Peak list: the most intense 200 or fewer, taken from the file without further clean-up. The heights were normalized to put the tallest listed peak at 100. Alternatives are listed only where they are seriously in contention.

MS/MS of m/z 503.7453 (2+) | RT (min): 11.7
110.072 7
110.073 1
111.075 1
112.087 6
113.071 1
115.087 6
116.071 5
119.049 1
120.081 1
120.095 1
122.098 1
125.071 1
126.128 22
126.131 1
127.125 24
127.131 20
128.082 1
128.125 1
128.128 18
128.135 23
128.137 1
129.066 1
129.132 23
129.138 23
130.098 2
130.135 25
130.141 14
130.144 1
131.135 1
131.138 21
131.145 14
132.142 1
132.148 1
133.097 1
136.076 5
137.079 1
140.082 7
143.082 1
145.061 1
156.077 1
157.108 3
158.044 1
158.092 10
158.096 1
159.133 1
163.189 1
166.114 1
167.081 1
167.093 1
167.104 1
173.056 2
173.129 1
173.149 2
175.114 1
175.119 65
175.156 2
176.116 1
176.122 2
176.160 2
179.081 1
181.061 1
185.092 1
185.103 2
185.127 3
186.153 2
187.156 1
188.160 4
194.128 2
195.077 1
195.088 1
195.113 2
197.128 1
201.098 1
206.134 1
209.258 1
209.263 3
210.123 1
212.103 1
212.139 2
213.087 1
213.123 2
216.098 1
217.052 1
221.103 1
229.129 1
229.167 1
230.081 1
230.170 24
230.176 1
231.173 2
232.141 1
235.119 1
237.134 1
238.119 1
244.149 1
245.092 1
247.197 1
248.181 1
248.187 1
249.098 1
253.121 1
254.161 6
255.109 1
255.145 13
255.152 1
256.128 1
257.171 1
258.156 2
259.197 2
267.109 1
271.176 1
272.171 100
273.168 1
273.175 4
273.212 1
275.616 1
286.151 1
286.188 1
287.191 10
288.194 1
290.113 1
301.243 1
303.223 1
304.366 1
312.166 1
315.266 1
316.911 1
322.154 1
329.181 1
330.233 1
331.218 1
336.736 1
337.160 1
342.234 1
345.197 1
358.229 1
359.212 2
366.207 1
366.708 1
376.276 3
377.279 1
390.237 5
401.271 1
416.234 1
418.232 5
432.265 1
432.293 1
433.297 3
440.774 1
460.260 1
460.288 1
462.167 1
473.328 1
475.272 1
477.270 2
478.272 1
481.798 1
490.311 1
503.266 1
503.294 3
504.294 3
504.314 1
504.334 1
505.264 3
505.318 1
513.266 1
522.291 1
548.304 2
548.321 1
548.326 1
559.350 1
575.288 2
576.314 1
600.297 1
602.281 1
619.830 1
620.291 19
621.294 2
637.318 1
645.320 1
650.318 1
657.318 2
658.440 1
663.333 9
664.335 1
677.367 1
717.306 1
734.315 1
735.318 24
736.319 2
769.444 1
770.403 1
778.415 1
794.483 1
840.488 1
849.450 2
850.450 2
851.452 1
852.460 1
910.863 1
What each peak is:
* 272.17 = y2
* 175.12 = y1
* 130.14 = reporter
* 230.17 = tag ion
* 127.13 = reporter
* 735.32 = b5
* 129.13 = reporter
* 128.14 = reporter
* 129.14 = reporter
* 126.13 = reporter
* 131.14 = reporter
* 127.13 = reporter
* 620.29 = b4
* 128.13 = reporter
* 130.14 = reporter
* 131.15 = reporter
* 255.15 = y2-NH3
* 158.09 = y1-NH3
* 287.19 = b1
* 112.09 = imm. R-NH3
* 254.16 = y2-H2O
* 418.23 = b2
* 390.24 = a2
* 273.18 = y2 isotope
* 157.11 = y1-H2O
* 477.27 = a3
* 259.20 = a1
* 736.32 = b5 isotope
* 621.29 = b4 isotope
* 231.17 = tag ion isotope
* 176.12 = y1 isotope
* 602.28 = b4-H2O
* 126.13 = reporter
* 185.09 = int(DP-CO)
* 130.14 = reporter
* 132.14 = reporter isotope
* 128.13 = reporter
* 717.31 = b5-H2O
* 132.15 = reporter isotope
* 131.14 = reporter
* 128.14 = reporter
* 478.27 = a3 isotope
* 213.09 = int(DP)
* 288.19 = b1 isotope
Top candidate: [+229.1629]-GMSDDPR - fairly confident
Formula: C37[13C]4H68N11[15N]O15S | Monoisotopic mass: 1005.4752 Da | Share of listed intensity explained: 75% | Cleavages seen: 5 of 6 | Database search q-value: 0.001 | From protein: SWI/SNF-related matrix-associated actin-dependent regulator of chromatin subfamily A member 4 (SMARCA4, P51532) | Observed mass: 1005.476 Da

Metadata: Sample species: Homo sapiens. The protease here was trypsin. Spectra from Q Exactive HF, fragmentation method HCD.